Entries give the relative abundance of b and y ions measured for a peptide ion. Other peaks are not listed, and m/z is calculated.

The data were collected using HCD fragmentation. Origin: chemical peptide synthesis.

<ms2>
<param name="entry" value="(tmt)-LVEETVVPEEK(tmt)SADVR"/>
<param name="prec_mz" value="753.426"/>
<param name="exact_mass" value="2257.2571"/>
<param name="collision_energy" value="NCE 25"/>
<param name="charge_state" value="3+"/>
<mz_values>175.119 274.187 343.254 442.323 452.774 517.296 571.365 630.343 679.878 700.408 729.412 779.936 801.456 844.457 856.498 900.524 908.978 958.512 993.046 999.592 1042.580 1259.679</mz_values>
<intensity_values>0.03 0.68 0.04 0.02 0.03 0.03 0.02 0.07 0.02 0.02 0.01 0.02 0.03 0.02 0.01 0.05 0.03 0.05 1.00 0.06 0.03 0.05</intensity_values>
<ann>"y1+" "y2+" "b1+" "b2+" "y6++" "y7++" "b3+" "y9++" "y10++" "b4+" "y11++" "y12++" "b5+" "y13++" "b11++" "b6+" "y14++" "y15++" "b14++" "b7+" "b15++" "y9+"</ann>
</ms2>

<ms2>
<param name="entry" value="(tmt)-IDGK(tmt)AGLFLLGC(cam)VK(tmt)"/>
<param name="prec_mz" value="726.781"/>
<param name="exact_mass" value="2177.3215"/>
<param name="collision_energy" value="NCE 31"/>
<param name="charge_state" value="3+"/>
<mz_values>318.191 343.254 376.276 403.244 436.784 458.281 459.786 472.302 475.344 500.813 557.355 630.889 635.375 687.431 692.396 743.974 772.484 805.480 852.500 861.031 872.561 902.034 918.564 1065.633 1113.703 1235.738 1260.772 1306.775 1373.856 1486.940 1543.961</mz_values>
<intensity_values>0.02 0.08 0.24 0.02 0.04 0.26 0.01 0.08 0.12 0.10 0.36 0.67 0.17 1.00 0.82 0.86 0.22 0.46 0.14 0.40 0.01 0.10 0.38 0.15 0.04 0.05 0.04 0.03 0.03 0.02 0.01</intensity_values>
<ann>"y3++" "b1+" "y1+" "y5++" "b4++" "b2+" "y6++" "b5++" "y2+" "b6++" "b7++" "b8++" "y3+" "b9++" "y4+" "b10++" "b11++" "y5+" "b12++" "y12++" "b4+" "b13++" "y6+" "y7+" "b7+" "y9+" "b8+" "y10+" "b9+" "b10+" "b11+"</ann>
</ms2>

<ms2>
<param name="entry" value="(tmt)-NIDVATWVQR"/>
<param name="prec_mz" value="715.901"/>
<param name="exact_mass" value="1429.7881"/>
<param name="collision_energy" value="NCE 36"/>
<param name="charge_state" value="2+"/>
<mz_values>175.119 303.178 344.213 457.297 572.324 671.393 742.430 760.410 843.477 859.478 974.505 1029.557 1087.589 1128.625 1256.684</mz_values>
<intensity_values>0.96 0.09 0.35 0.16 0.78 0.30 0.42 0.16 0.71 1.00 0.44 0.23 0.31 0.18 0.28</intensity_values>
<ann>"y1+" "y2+" "b1+" "b2+" "b3+" "b4+" "b5+" "y6+" "b6+" "y7+" "y8+" "b7+" "y9+" "b8+" "b9+"</ann>
</ms2>

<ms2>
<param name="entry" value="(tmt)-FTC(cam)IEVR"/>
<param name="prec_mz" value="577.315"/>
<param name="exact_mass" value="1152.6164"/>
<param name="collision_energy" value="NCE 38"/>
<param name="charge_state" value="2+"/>
<mz_values>175.119 274.187 377.239 403.230 478.286 516.314 638.317 676.345 751.401 777.392 880.444 979.512</mz_values>
<intensity_values>1.00 0.80 0.23 0.05 0.14 0.05 0.54 0.07 0.31 0.23 0.71 0.13</intensity_values>
<ann>"y1+" "y2+" "b1+" "y3+" "b2+" "y4+" "b3+" "y5+" "b4+" "y6+" "b5+" "b6+"</ann>
</ms2>

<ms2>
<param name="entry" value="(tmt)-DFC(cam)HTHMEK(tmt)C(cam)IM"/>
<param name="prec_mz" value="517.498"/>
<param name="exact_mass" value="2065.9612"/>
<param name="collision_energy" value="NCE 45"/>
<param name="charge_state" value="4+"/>
<mz_values>150.058 263.142 343.159 345.197 395.181 429.853 445.705 492.266 514.234 548.939 579.755 644.276 652.296 780.431 788.359 789.355 890.403</mz_values>
<intensity_values>0.43 0.06 0.03 1.00 0.31 0.03 0.41 0.45 0.53 0.10 0.08 0.12 0.83 0.03 0.02 0.35 0.22</intensity_values>
<ann>"y1+" "y2+" "b6+++" "b1+" "b4++" "b8+++" "b5++" "b2+" "b6++" "b9+++" "b7++" "b8++" "b3+" "y4+" "y10++" "b4+" "b5+"</ann>
</ms2>

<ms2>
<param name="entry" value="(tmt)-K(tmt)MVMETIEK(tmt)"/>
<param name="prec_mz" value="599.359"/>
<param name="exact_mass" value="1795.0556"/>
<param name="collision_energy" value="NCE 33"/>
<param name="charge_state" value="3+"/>
<mz_values>294.218 359.738 376.276 409.272 474.792 505.318 539.314 589.838 618.402 646.380 710.901 719.450 848.493 979.533 1078.602</mz_values>
<intensity_values>0.10 0.33 0.51 0.71 0.43 0.54 1.00 0.83 0.33 0.28 0.28 0.45 0.22 0.30 0.07</intensity_values>
<ann>"b1++" "b2++" "y1+" "b3++" "b4++" "y2+" "b5++" "b6++" "y3+" "b7++" "b8++" "y4+" "y5+" "y6+" "y7+"</ann>
</ms2>